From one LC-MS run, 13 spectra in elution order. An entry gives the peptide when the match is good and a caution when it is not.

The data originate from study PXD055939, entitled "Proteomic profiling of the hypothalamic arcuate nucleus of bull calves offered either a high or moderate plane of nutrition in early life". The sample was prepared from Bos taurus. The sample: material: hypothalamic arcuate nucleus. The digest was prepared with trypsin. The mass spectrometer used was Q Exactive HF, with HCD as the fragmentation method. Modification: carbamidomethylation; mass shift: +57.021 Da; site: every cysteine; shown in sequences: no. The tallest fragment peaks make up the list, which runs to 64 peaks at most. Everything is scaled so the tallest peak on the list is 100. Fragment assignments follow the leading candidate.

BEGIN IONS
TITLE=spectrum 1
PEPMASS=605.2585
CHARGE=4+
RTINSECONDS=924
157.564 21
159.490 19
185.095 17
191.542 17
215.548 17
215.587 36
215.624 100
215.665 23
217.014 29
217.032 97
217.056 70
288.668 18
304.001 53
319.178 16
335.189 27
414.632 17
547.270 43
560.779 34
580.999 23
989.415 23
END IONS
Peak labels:
335.189 → y3
547.270 → y5
560.779 → y11^2+
First choice: DNSEHNGPM[Oxidation]DGQSGAETKPDSTK
Probability: 60%
Also possible: nothing close

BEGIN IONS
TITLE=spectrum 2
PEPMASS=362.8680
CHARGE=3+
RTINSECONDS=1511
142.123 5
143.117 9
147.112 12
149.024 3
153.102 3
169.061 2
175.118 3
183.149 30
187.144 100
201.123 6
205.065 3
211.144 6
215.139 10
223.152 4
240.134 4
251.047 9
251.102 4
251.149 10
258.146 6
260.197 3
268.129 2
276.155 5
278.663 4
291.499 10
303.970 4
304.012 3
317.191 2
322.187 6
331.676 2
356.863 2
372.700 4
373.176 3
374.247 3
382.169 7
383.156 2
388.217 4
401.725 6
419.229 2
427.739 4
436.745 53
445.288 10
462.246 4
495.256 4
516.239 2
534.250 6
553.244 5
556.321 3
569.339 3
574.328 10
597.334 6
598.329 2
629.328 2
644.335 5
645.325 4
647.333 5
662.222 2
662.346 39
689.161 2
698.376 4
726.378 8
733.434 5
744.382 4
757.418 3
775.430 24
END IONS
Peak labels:
147.112 → y1
374.247 → y3
445.288 → y4
223.152 → y4^2+
574.328 → y5
401.725 → y7^2+
556.321 → y5-H2O
278.663 → y5-H2O^2+
169.061 → b2-NH3
268.129 → b3-NH3
382.169 → b4-H2O
383.156 → b4-NH3
495.256 → b5-H2O
356.863 → precursor-H2O^3+
First choice: QGVDIEAARK
Probability: 90%
Also possible: nothing close
Molecular formula: C45H79N15O16
Mass error: -0.7 ppm
Intensity explained: 14%
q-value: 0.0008

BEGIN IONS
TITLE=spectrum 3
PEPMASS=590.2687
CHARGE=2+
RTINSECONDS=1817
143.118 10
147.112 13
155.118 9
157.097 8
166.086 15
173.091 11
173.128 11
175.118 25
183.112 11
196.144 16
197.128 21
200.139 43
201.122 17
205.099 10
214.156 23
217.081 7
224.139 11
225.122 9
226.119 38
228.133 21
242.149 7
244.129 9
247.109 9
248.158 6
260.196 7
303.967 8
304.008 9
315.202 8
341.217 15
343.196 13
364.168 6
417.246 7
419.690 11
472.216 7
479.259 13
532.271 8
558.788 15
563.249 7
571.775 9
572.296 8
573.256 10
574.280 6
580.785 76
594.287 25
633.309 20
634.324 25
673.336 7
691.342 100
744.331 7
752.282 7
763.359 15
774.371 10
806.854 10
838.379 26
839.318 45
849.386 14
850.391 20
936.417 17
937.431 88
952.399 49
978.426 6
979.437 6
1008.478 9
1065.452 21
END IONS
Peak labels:
147.112 → y1
752.282 → y6
839.318 → y7
952.399 → y8
228.133 → b2
341.217 → b3
244.129 → y2-H2O
200.139 → a2
First choice: NLLSCENSDK
Probability: 90%
Also possible: nothing close
Molecular formula: C46H78N14O20S
Mass error: -0.8 ppm
Intensity explained: 18%
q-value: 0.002
Another precursor seems to contribute: QLSSETDLER, 2+, precursor 589.29. Ions: y1 175.118, b2 242.149, y3 417.246, y4 532.271, y7 849.386, y8 936.417

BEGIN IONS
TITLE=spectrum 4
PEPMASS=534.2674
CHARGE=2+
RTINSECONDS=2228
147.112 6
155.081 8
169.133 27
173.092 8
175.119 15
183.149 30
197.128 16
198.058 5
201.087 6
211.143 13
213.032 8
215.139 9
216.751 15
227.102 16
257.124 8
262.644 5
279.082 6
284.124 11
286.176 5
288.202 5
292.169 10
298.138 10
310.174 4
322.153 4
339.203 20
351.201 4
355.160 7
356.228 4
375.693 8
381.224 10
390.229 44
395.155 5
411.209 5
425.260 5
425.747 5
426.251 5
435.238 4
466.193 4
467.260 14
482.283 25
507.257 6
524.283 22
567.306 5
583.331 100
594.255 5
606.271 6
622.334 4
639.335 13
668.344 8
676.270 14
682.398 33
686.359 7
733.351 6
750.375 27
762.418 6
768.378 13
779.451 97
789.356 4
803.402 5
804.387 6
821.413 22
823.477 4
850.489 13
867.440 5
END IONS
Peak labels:
147.112 → y1
310.174 → y2
639.335 → y5
768.378 → y6
867.440 → y7
201.087 → b2
750.375 → y6-H2O
375.693 → y6-H2O^2+
173.092 → a2
First choice: EAVETDLYK
Probability: 90%
Also possible: nothing close
Molecular formula: C47H74N10O18
Mass error: +1.9 ppm
Intensity explained: 11%
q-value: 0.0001

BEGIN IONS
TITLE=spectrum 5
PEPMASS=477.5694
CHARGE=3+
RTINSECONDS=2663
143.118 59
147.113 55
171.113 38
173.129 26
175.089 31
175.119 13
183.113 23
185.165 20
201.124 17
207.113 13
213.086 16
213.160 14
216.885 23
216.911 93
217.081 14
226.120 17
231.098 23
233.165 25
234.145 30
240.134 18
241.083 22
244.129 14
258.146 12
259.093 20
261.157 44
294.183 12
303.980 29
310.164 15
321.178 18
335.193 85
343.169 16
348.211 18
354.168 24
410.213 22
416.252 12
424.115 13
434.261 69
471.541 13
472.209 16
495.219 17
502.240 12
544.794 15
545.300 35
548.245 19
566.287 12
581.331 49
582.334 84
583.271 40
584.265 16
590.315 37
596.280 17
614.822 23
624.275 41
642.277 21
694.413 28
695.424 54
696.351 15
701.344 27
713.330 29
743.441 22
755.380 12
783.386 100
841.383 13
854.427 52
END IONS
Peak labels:
147.113 → y1
261.157 → y2
590.315 → y5
495.219 → b4
642.277 → b5
713.330 → b6
841.383 → b7
244.129 → y2-NH3
701.344 → y6-NH3
624.275 → b5-H2O
First choice: EIHDFAQLSENK
Probability: 99%
Also possible: nothing close
Molecular formula: C62H95N17O22
Mass error: +1.8 ppm
Intensity explained: 16%
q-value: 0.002
Another precursor seems to contribute: VASLFDSSK, 2+, precursor 477.25. Ions: b2 171.113, y2 234.145, b3 258.146, y3 321.178, y5 583.271, y6 696.351, y7 783.386, y8 854.427

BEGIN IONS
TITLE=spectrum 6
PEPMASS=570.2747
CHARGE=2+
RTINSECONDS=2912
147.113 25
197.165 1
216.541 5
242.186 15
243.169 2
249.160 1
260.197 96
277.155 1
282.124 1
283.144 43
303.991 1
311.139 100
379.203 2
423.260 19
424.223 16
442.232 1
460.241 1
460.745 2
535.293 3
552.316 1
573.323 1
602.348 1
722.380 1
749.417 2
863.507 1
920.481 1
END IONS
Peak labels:
147.113 → y1
602.348 → y5
749.417 → y6
First choice: M[Oxidation]NEFLENVK
Probability: 90%
Also possible: nothing close
Molecular formula: C49H78N12O17S
Mass error: +1.7 ppm
Intensity explained: 8%
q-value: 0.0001

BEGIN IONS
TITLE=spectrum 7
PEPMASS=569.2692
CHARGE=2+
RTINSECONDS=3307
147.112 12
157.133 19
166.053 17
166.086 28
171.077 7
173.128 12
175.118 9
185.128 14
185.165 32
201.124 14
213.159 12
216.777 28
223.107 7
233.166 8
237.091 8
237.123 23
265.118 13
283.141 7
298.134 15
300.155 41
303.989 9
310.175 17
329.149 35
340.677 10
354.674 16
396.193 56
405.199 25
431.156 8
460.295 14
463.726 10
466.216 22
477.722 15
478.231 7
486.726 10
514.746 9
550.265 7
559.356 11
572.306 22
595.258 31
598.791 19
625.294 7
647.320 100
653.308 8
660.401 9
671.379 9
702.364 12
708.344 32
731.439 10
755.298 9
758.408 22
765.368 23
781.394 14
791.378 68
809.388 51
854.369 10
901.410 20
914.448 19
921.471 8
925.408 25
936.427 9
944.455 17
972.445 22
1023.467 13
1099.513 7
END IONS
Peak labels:
166.086 → y1
329.149 → y2
466.216 → b4
595.258 → b5
298.134 → b5^2+
708.344 → b6
354.674 → b6^2+
809.388 → b7
405.199 → b7^2+
972.445 → b8
486.726 → b8^2+
791.378 → b7-H2O
396.193 → b7-H2O^2+
477.722 → b8-H2O^2+
781.394 → a7
944.455 → a8
First choice: GRHDELTYF
Probability: 98%
Also possible: nothing close
Molecular formula: C51H72N14O16
Mass error: -1.1 ppm
Intensity explained: 38%
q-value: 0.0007

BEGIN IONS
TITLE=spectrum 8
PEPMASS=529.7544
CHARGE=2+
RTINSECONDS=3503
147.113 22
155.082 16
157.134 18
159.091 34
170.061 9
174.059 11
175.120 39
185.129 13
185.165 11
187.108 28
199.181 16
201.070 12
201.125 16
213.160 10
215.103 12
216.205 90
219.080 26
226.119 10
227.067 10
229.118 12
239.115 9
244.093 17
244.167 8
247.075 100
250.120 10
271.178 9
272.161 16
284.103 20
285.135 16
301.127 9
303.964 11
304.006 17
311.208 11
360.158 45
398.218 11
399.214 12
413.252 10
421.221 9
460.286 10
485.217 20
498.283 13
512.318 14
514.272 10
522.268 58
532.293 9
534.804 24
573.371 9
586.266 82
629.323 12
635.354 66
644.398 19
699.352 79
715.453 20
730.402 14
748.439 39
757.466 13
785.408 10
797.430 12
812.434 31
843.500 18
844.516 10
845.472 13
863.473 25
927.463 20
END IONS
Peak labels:
175.120 → y1
485.217 → y3
586.266 → y4
699.352 → y5
812.434 → y6
927.463 → y7
247.075 → b2
360.158 → b3
421.221 → y3-CH4SO
522.268 → y4-CH4SO
635.354 → y5-CH4SO
748.439 → y6-CH4SO
219.080 → a2
First choice: MDILTYM[Oxidation]R
Probability: 99%
Also possible: nothing close
Molecular formula: C45H75N11O14S2
Mass error: +0.6 ppm
Intensity explained: 44%
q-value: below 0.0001

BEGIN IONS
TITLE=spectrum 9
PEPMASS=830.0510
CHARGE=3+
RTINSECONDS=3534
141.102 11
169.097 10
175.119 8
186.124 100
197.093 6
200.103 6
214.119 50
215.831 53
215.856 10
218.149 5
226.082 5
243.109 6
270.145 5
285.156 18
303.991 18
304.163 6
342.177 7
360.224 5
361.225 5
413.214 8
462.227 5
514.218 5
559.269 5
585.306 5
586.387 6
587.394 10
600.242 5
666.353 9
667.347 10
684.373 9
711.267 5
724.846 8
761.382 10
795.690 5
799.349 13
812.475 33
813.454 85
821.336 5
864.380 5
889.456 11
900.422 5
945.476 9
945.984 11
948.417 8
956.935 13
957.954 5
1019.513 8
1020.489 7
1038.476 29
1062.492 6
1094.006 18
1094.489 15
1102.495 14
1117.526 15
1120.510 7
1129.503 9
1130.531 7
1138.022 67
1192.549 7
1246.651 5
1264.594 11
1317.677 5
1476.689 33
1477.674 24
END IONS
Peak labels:
175.119 → y1
304.163 → y2
761.382 → y6
1020.489 → y8
1117.526 → y9
559.269 → y9^2+
1264.594 → y10
1476.689 → y12
956.935 → y16^2+
1038.476 → y17^2+
1102.495 → y18^2+
1138.022 → y19^2+
214.119 → b2
285.156 → b3
413.214 → b4
864.380 → b15^2+
948.417 → y16-NH3^2+
1129.503 → y19-NH3^2+
197.093 → b2-NH3
186.124 → a2
200.103 → internal AQ
First choice: NVAQYNANHPDFPMQSEQLER
Probability: 99%
Also possible: nothing close
Molecular formula: C106H158N32O36S
Mass error: +3.0 ppm
Intensity explained: 46%
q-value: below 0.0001

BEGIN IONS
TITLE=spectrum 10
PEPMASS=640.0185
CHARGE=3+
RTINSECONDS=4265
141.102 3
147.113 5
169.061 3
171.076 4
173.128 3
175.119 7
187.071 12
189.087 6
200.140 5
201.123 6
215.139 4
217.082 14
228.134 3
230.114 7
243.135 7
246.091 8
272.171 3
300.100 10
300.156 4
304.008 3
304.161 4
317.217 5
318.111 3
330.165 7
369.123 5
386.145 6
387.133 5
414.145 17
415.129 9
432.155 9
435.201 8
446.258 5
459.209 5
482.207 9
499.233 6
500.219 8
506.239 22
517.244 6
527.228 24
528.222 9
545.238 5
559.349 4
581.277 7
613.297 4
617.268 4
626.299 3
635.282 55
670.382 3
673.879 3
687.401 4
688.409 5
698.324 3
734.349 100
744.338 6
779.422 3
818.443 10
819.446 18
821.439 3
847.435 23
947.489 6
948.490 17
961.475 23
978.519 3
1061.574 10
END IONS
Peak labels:
147.113 → y1
673.879 → y13^2+
201.123 → b2
330.165 → b3
459.209 → b4
173.128 → a2
First choice: VTEELAAATAQVSHLHLK
Probability: 90%
Also possible: nothing close
Molecular formula: C84H140N24O27
Mass error: +0.9 ppm
Intensity explained: 5%
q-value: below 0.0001
Another precursor seems to contribute: TDLEMQIEGLK, 2+, precursor 638.83. Ions: b2 217.082, y3 317.217, y4 446.258, y6 687.401, y7 818.443, y8 947.489

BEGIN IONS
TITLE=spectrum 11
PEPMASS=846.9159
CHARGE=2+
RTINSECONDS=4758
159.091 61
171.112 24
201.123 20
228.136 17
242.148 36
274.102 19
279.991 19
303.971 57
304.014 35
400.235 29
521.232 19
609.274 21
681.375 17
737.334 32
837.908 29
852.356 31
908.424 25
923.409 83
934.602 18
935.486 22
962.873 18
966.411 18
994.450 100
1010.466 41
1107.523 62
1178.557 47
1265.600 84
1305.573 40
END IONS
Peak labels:
737.334 → y6
923.409 → y8
994.450 → y9
1107.523 → y10
1178.557 → y11
1265.600 → y12
171.112 → b2
242.148 → b3
521.232 → y4-NH3
681.375 → b7-H2O
837.908 → precursor-H2O^2+
159.091 → imm(W)
First choice: VAAWSALAADQADFEK
Probability: 99%
Also possible: nothing close
Molecular formula: C76H113N19O25
Mass error: +1.0 ppm
Intensity explained: 58%
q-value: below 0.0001

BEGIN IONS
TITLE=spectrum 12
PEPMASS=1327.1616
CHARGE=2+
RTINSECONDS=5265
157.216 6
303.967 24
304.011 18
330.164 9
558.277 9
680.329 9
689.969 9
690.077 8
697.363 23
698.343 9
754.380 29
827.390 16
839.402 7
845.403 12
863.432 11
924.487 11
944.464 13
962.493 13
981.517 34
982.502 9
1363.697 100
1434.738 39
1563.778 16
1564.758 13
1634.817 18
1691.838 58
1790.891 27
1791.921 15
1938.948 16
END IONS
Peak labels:
697.363 → y7
754.380 → y8
924.487 → y10
981.517 → y11
1363.697 → y15
1434.738 → y16
1563.778 → y17
1634.817 → y18
1691.838 → y19
1790.891 → y20
330.164 → b3
558.277 → b5
962.493 → b9
680.329 → y7-NH3
698.343 → b7-H2O
845.403 → b8-H2O
944.464 → b9-H2O
1938.948 → b21-H2O
First choice: SIELDGTFVGAEAPGEVGGLGPGPAEAR
Probability: 90%
Also possible: nothing close
Molecular formula: C115H181N31O41
Mass error: +2.1 ppm
Intensity explained: 77%
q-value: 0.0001

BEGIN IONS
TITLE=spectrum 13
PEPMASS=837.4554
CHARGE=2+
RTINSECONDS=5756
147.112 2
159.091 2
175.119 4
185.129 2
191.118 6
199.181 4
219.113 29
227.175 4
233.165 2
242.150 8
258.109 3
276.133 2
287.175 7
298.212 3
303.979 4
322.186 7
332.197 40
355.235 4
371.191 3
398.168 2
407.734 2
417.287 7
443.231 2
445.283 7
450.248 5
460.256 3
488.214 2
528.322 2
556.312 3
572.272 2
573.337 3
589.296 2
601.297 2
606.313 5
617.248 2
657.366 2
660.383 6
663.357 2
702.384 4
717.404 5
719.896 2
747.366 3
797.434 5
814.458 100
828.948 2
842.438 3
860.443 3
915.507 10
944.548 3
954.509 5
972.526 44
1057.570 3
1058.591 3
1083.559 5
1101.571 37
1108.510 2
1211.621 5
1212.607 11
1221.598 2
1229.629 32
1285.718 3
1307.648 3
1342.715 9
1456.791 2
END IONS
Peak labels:
175.119 → y1
322.186 → y2
450.248 → y3
660.383 → y5
717.404 → y6
814.458 → y7
407.734 → y7^2+
915.507 → y8
972.526 → y9
1101.571 → y10
1229.629 → y11
1342.715 → y12
219.113 → b2
332.197 → b3
445.283 → b4
573.337 → b5
702.384 → b6
860.443 → b8
797.434 → y7-NH3
954.509 → y9-H2O
1083.559 → y10-H2O
1211.621 → y11-H2O
1212.607 → y11-NH3
606.313 → y11-H2O^2+
719.896 → y13-NH3^2+
556.312 → b5-NH3
842.438 → b8-H2O
191.118 → a2
417.287 → a4
828.948 → precursor-NH3^2+
185.129 → internal AL
199.181 → internal LL-CO
227.175 → internal LL
242.150 → internal LQ
258.109 → internal QE
276.133 → internal QF
298.212 → internal ALL
355.235 → internal LLQ
371.191 → internal LQE
First choice: FALLQEGTPGPLQFR
Probability: 99%
Also possible: nothing close
Molecular formula: C78H120N20O21
Mass error: +1.5 ppm
Intensity explained: 87%
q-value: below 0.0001